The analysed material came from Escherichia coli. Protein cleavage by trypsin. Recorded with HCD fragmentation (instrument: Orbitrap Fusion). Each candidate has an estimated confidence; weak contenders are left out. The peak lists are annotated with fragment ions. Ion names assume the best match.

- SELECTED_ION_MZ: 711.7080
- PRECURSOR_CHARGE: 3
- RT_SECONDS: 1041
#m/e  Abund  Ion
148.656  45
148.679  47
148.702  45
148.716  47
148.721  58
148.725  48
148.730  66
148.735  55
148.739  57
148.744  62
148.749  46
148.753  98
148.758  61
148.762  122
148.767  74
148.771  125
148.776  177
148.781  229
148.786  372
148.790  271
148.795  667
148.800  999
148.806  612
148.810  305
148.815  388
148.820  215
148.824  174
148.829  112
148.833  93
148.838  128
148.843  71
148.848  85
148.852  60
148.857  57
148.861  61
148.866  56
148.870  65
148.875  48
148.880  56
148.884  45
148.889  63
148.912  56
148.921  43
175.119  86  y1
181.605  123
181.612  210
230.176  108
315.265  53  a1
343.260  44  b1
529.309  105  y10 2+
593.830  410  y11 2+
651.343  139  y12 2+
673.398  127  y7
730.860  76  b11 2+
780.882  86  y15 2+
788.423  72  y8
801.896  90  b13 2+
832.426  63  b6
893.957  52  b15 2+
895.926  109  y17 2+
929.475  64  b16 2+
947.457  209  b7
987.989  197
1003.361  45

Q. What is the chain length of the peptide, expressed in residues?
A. It has 18 residues.

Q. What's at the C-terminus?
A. Arginine, R.

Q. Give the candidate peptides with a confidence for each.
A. [TMT6plex]-ITEGSDDERIDAAIAATR
Confidence: 99%

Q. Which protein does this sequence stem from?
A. NADPH-dependent aldehyde reductase YqhD (yqhD, Q46856), residues 314 to 331.

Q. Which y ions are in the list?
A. y1, y7, y8, y10, y11, y12, y15 and y17.

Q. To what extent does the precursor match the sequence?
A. We calculate m/z 711.7044, so the error is +5.1 ppm.

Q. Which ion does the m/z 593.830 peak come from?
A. For m/z 593.830, the assignment is y11 2+: the last 11 residues (ERIDAAIAATR), charge 2+.